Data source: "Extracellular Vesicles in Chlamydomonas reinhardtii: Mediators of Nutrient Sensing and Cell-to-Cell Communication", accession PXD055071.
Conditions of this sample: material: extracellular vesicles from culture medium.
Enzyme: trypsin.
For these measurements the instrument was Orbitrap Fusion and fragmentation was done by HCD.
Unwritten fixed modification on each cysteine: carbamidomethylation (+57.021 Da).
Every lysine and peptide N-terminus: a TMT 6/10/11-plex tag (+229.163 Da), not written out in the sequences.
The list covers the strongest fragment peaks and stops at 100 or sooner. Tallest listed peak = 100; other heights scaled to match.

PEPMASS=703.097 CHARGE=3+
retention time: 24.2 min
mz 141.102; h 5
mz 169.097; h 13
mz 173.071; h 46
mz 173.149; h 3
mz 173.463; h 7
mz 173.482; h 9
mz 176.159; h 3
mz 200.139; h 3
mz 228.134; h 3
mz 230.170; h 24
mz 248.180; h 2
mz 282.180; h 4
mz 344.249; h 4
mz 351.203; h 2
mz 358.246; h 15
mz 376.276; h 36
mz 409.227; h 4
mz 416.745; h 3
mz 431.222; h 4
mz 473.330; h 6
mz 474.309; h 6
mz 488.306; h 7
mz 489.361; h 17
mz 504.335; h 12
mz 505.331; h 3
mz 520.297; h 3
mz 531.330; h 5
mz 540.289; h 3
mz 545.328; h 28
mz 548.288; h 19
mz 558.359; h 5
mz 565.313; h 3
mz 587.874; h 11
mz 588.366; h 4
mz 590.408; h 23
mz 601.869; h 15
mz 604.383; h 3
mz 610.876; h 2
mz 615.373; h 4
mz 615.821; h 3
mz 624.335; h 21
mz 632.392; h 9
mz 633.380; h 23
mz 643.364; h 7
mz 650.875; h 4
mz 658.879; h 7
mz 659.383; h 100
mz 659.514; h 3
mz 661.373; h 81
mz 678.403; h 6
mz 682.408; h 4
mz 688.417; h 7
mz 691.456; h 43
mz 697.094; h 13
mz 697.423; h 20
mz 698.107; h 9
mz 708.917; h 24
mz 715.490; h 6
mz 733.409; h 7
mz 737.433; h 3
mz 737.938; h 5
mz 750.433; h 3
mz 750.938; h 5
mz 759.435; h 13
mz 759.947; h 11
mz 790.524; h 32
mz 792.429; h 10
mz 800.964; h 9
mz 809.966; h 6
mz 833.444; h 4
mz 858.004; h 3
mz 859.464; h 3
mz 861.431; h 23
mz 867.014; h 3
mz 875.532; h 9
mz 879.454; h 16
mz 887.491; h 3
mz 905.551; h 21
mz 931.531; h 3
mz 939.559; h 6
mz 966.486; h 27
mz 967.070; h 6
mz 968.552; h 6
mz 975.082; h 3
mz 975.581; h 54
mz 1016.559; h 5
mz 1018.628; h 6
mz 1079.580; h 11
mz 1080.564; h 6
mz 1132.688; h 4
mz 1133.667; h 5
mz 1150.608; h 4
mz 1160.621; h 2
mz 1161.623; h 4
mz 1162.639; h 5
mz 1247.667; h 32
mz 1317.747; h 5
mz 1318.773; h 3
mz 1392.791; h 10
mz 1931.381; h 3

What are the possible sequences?
QKPYNLDVTTLK, probability 99%

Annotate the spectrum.
200.139 int NL-CO | 228.134 int NL | 230.170 cleaved tag | 358.246 b2²⁺ | 376.276 y1 | 488.306 b4²⁺ | 489.361 y2 | 545.328 b5²⁺ | 590.408 y3 | 601.869 b6²⁺ | 650.875 b7-NH3²⁺ | 659.383 b7²⁺ | 691.456 y4 | 697.094 precursor-H2O³⁺ | 697.423 precursor-NH3³⁺ | 708.917 b8²⁺ | 715.490 b2 | 750.433 b9-H2O²⁺ | 750.938 b9-H2O²⁺+i | 759.435 b9²⁺ | 790.524 y5 | 800.964 b10-H2O²⁺ | 809.966 b10²⁺ | 867.014 y11-NH3²⁺ | 875.532 y11²⁺ | 905.551 y6 | 1018.628 y7 | 1132.688 y8 | 1317.747 b7 | 1392.791 y10

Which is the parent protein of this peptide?
DNA-directed RNA polymerase subunit alpha (rpoA, Q8HUH2), residues 177 to 188.

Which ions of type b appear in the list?
b2, b4, b5, b6, b7, b8, b9 and b10.

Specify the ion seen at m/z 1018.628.
The ion at m/z 1018.628 is y7, corresponding to the last 7 residues (LDVTTLK), charge 1+.

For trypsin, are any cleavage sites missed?
None.